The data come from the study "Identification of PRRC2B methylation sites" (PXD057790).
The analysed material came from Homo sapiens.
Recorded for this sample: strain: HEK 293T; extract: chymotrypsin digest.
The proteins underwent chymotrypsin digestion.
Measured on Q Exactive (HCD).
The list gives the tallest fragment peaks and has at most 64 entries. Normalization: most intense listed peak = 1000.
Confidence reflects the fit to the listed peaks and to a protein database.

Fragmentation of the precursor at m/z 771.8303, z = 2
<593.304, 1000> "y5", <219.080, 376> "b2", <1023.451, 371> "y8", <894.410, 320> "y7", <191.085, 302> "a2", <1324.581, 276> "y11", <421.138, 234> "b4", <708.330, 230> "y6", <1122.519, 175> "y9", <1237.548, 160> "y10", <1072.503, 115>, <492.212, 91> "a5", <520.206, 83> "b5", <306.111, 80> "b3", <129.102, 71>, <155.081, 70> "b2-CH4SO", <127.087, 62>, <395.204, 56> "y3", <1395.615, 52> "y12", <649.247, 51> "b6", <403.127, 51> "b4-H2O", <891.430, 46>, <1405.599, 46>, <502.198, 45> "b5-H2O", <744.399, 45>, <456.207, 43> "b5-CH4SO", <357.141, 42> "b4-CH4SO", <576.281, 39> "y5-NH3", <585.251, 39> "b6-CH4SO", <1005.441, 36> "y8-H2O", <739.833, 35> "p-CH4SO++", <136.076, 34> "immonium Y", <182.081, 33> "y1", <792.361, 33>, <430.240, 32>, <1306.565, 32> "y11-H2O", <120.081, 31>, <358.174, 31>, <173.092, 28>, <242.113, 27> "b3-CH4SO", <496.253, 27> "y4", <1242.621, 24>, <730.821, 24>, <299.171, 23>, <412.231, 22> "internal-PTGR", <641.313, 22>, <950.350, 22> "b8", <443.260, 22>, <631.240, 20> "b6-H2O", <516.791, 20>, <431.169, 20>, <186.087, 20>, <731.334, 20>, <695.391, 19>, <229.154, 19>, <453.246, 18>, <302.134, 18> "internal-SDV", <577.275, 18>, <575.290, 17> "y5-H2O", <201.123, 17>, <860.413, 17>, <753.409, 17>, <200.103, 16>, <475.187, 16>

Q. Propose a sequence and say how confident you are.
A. M(ox)ASDVEWDPTGRY
Confidence in the match: 99%

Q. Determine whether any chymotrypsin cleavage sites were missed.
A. Yes, 1; the enzyme did not cut after W7.

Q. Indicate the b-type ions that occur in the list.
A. b2, b3, b4, b5, b6 and b8.